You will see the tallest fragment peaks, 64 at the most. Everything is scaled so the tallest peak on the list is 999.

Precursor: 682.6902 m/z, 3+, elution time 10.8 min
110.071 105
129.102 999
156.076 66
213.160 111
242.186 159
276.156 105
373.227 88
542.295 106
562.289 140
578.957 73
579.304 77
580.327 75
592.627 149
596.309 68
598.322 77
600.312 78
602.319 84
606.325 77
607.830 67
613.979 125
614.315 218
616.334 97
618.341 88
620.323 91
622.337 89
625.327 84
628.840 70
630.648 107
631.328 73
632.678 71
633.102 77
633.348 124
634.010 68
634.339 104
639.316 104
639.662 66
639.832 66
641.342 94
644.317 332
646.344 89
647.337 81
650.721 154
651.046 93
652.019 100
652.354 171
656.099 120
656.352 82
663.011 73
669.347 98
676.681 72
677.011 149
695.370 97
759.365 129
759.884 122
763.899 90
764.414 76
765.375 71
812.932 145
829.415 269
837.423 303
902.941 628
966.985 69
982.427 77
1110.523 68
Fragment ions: y2 (276.156), y8 (982.427), y9 (1110.523), y15²⁺ (837.423), y16²⁺ (902.941), y17²⁺ (966.985), b2 (242.186), b3 (373.227), parent-H2O³⁺ (676.681), parent-NH3³⁺ (677.011), imm(H) (110.071)
Candidate: IKMGVAAHKKSHEESHKE (90%)
Theoretical neutral mass: 2045.0476 Da
Precursor error: +0.6 ppm
Matched intensity: 22%
From protein: Protein S100-A8 (S100A8, P05109)
Protein's organism: Homo sapiens
Measured neutral mass: 2045.049 Da
Residues whose order the peaks leave open: G4-K9, S11-H16, K17-E18

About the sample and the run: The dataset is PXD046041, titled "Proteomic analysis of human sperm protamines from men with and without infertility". Sample organism: Homo sapiens. The sample: material: sperm; extract: acid-extracted protamines, gel bands of protamine 1 and 2. Protease: chymotrypsin. Run on Orbitrap Fusion Lumos.